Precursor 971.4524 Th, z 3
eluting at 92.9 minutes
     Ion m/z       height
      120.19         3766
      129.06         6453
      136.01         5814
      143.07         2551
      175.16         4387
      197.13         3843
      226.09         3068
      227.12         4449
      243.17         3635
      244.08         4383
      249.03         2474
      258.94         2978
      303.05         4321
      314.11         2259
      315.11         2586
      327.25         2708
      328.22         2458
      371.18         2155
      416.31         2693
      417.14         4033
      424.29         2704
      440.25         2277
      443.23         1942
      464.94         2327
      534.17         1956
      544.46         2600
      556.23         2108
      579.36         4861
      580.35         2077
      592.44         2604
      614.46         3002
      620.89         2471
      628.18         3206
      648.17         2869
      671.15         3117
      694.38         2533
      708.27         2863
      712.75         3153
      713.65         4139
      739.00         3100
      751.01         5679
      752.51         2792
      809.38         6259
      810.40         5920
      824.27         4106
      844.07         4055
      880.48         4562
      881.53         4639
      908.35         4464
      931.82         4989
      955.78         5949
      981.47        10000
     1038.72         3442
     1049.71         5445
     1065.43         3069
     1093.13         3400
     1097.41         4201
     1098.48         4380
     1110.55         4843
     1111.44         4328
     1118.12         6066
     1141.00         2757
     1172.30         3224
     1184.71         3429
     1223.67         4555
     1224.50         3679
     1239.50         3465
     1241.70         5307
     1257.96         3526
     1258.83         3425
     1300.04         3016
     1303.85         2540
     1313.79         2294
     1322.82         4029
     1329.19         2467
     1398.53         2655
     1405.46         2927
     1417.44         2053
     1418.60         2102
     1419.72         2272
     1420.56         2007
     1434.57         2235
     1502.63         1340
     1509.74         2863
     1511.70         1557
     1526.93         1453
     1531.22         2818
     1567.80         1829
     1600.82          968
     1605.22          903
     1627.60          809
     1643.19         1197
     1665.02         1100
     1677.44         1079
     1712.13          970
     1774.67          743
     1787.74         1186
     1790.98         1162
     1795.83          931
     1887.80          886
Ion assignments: 120.19 = immonium F, 136.01 = immonium Y, 175.16 = y1, 303.05 = y2, 416.31 = y3, 579.36 = y4, 580.35 = y4 M+1, 708.27 = y5, 713.65 = b12++, 809.38 = y6, 880.48 = y7, 981.47 = y8, 1110.55 = y9, 1111.44 = y9 M+1, 1239.50 = y10, 1509.74 = b13-NH3, 1600.82 = y13
Top hit: IGFFNQQYADQLTM[+15.9949]EETATEYLQR
Assignment confidence: near certain
Modifications: oxidation on M14
Mass error: +0.7 ppm
Share of listed intensity explained: 23%
Backbone bonds with an ion: 12 of 23
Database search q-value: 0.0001
Neutral mass: 2911.335 Da
Residues the ladder does not order: I1-Q11, T13-M14

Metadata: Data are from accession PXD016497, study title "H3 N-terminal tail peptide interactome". Sample species: Xenopus laevis. Experimental condition: material: egg extract; extract: biotinylated H3.3 N-terminal tail peptide pull-down, streptavidin beads. Digested with trypsin. For these measurements the instrument was Orbitrap Fusion and fragmentation was done by HCD. Fragment m/z values are accurate only to about 0.5.